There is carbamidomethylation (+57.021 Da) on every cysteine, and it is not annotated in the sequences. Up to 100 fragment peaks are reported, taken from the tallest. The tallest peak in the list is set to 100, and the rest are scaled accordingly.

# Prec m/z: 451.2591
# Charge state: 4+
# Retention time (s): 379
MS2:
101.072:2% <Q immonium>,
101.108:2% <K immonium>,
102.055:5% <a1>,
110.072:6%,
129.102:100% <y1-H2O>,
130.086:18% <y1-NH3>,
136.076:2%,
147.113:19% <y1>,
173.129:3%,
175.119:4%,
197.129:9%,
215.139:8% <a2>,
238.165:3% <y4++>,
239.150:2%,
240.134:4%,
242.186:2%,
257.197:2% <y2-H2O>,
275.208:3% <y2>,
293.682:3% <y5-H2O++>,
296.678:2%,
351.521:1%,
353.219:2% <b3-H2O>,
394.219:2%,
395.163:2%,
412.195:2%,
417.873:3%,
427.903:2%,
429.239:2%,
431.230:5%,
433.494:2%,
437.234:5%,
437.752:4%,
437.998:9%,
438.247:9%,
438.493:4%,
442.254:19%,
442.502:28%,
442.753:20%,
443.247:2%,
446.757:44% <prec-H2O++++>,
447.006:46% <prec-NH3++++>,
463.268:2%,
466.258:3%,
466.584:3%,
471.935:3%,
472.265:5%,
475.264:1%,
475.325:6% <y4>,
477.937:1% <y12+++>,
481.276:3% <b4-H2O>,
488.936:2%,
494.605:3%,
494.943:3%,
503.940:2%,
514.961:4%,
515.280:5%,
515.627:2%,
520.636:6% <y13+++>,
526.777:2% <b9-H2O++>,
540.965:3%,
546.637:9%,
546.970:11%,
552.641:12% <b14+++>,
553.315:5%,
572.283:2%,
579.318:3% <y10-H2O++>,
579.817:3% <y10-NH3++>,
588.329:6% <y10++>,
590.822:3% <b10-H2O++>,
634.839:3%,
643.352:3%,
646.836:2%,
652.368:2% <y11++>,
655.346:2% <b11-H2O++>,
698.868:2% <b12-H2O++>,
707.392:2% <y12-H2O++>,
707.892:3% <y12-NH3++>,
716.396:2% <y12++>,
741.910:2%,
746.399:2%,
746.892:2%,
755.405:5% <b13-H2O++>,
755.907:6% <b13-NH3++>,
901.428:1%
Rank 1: ELKQKGDRDKESLKK [near certain, 99%]
Modifications: none | Calculated monoisotopic mass: 1801.0058 Da | Matched intensity: 58% | Bond coverage: 7 of 14 | Protein match: Outer dense fiber protein 2 (ODF2, Q5BJF6) | Location: 390-404 | Organism: Homo sapiens | Observed mass: 1801.007 Da

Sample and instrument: Material from Homo sapiens was analysed. Sample conditions: material: ejaculated spermatozoa. Proteins were subjected to digestion with trypsin. Peptide fragmentation: HCD.